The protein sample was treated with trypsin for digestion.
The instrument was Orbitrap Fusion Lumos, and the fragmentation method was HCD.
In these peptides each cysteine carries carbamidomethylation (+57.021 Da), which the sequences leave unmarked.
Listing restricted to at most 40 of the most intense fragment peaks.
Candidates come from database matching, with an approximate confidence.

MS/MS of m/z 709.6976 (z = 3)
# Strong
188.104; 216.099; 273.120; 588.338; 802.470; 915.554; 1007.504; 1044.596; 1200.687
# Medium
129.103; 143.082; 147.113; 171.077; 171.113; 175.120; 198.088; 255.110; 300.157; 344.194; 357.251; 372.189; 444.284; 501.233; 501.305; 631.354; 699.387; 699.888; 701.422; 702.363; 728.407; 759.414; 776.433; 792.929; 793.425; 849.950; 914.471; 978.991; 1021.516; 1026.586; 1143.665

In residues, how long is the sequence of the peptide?
It has 18 residues.

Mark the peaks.
* 175.120 = y1
* 631.354 = y5
* 759.414 = y6
* 728.407 = y12(2+)
* 792.929 = y13(2+)
* 849.950 = y14(2+)
* 914.471 = y15(2+)
* 978.991 = y16(2+)
* 1007.504 = y17(2+)
* 171.113 = b2
* 300.157 = b3
* 793.425 = y13(2+) iso1

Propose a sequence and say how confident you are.
LGEENEGLRQEIQQVTQR - 99%
Likely also present: NTGVELTLSGSPIK [z=2] - y1 147.113, b2 216.099, b3 273.120, y3 357.251, b4 372.189, y4 444.284, b5 501.233, y5 501.305, y6 588.338, y7 701.422, y8 802.470, y9 915.554, y10 1044.596, y11 1143.665, y12 1200.687